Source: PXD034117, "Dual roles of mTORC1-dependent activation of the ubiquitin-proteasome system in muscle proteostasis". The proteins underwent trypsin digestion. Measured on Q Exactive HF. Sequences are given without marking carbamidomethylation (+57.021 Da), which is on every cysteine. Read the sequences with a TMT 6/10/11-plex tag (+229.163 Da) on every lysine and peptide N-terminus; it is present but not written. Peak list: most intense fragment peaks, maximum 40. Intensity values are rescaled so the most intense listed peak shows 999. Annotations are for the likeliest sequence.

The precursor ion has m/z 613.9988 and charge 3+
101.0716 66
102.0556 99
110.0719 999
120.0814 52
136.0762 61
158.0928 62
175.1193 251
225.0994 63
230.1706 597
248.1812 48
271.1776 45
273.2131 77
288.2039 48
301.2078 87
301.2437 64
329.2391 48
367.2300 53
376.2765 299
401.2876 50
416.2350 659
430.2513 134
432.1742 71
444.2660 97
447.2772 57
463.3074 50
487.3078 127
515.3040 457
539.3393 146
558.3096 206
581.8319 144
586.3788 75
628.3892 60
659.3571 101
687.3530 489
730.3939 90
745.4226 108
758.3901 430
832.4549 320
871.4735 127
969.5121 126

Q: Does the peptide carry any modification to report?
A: No, there is none to report.

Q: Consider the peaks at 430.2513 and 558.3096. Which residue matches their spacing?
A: Gap 128.0583: glutamine (Q), residue mass 128.0586.

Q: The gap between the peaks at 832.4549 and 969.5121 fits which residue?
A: Delta = 137.0572; match: histidine (H) (residue mass 137.0589).

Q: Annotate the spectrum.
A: 110.0719 imm H; 230.1706 intact tag; 687.3530 b4; 758.3901 b5; 832.4549 y7; 175.1193 y1; 558.3096 b3; 430.2513 b2; 871.4735 b6; 969.5121 y8; 745.4226 y6; 659.3571 a4; 102.0556 imm E; 730.3939 a5; 301.2078 b1; 273.2131 a1; 432.1742 int. SSQE; 101.0716 imm Q; 225.0994 int. HS; 158.0928 y1-NH3; 401.2876 y3; 288.2039 y2; 271.1776 y2-NH3

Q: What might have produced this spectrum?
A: AEQEAIHSSQEIIR, probability 0.99

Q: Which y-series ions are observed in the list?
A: y1, y2, y3, y6, y7 and y8.

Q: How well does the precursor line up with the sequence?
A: The calculated m/z equals 613.9969; accordingly, the error equals +3.1 ppm.